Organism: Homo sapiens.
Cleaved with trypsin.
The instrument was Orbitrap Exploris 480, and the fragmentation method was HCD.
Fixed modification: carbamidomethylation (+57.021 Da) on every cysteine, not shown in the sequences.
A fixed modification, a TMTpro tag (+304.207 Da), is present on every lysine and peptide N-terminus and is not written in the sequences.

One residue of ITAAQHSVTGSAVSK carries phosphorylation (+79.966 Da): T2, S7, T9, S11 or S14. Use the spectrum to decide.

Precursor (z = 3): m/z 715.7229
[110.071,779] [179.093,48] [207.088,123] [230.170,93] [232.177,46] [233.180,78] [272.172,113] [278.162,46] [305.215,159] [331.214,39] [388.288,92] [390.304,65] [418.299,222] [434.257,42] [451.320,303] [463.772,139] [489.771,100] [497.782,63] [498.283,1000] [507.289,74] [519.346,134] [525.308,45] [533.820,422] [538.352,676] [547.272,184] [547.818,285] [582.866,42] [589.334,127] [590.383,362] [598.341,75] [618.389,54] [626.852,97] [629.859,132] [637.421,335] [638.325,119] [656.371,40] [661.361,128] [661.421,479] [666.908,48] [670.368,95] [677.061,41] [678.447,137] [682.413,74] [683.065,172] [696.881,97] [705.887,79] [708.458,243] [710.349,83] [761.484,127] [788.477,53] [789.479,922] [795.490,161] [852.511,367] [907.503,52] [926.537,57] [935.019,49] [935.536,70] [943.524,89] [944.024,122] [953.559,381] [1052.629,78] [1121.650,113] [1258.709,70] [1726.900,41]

The signal assigned to b7 2+ at 547.272, y7 at 953.559 and y8 at 1052.629 is compatible with S7 and not with T9. b7 2+ at 547.272, y6 at 852.511 and y7 at 953.559 can be explained by S7 but not by S11. The site that agrees with b3 at 590.383, b4 at 661.421 and b5 at 789.479 is S7 and not T2. So it is S7: ITAAQHS[Phospho]VTGSAVSK.

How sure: firm
Peak identities: 110.07 = imm(H), 305.22 = whole tag, 390.30 = a1, 418.30 = b1, 451.32 = y1, 463.77 = b6 2+, 498.28 = b7-H3PO4 2+, 519.35 = b2, 538.35 = y2, 547.27 = b7 2+, 547.82 = b8-H3PO4 2+, 590.38 = b3, 598.34 = b9-H3PO4 2+, 626.85 = b10-H3PO4 2+, 629.86 = y10-H3PO4 2+, 637.42 = y3, 638.33 = b9-H2O 2+, 661.42 = b4, 670.37 = b11-H3PO4 2+, 683.07 = prec-H3PO4 3+, 705.89 = b12-H3PO4 2+, 708.46 = y4, 710.35 = b11-H2O 2+, 761.48 = a5, 789.48 = b5, 795.49 = y5, 852.51 = y6, 926.54 = b6, 953.56 = y7, 1052.63 = y8, 1121.65 = y9-H3PO4, 1258.71 = y10-H3PO4